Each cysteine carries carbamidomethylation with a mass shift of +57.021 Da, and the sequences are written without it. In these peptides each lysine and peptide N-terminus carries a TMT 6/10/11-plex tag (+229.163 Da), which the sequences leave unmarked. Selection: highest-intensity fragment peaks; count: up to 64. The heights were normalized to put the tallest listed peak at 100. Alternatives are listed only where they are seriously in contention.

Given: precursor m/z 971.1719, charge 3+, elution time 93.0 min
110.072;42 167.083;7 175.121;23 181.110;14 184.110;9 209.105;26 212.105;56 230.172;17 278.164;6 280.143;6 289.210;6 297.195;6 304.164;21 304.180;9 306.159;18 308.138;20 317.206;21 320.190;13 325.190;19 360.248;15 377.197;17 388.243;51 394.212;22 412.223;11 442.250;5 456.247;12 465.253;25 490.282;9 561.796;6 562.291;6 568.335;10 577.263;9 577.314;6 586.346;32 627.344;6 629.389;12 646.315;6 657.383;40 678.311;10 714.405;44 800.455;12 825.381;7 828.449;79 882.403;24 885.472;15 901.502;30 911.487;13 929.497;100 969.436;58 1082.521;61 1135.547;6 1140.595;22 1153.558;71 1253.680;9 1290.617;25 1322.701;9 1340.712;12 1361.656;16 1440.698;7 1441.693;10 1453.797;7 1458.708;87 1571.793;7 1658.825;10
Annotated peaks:
- Imm-H, 110.072
- y1, 175.121
- AH-CO internal, 181.110
- PN-CO internal, 184.110
- AH internal, 209.105
- PN internal, 212.105
- whole tag, 230.172
- AHA internal, 280.143
- a1, 289.210
- y2, 304.164
- PAH internal, 306.159
- b1, 317.206
- PNL internal, 325.190
- a2, 360.248
- PAHA internal, 377.197
- b2, 388.243
- PNLS internal, 412.223
- PAHAL internal, 490.282
- b4-H2O, 568.335
- y5, 577.263
- PAHALS internal, 577.314
- b4, 586.346
- a5, 629.389
- b5, 657.383
- y6, 678.311
- b6, 714.405
- a7, 800.455
- y7, 825.381
- b7, 828.449
- y8, 882.403
- a8, 901.502
- b8-H2O, 911.487
- b8, 929.497
- y9, 969.436
- y10, 1082.521
- y11-H2O, 1135.547
- b10, 1140.595
- y11, 1153.558
- b11, 1253.680
- y12, 1290.617
- b12-H2O, 1322.701
- b12, 1340.712
- y13, 1361.656
- y14-H2O, 1440.698
- y14-NH3, 1441.693
- b13, 1453.797
- y14, 1458.708
- y15, 1571.793
- y16, 1658.825
Best hit: SAPTAGNTPNLSLPAHALSGFTGSEER, very high
PTMs: only the fixed ones
Calculated monoisotopic mass: 2910.4675 Da
Mass error: +9.1 ppm
Explained intensity: 88%
Cleavages seen: 22 of 26
Taxon: Desulfitobacterium hafniense
Termini: one end was not made by the enzyme
Residues whose order the peaks leave open: P3-T4, P9-N10, G23-E25

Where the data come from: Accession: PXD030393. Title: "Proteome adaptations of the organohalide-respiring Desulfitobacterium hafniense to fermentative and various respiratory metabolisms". Sample: Desulfitobacterium hafniense DCB-2. Sample details: strain: DCB-2; material: cells; extract: OFF-Gel peptide fraction; fraction: 05. Cleaved with trypsin. Measured on Orbitrap Fusion Lumos (HCD).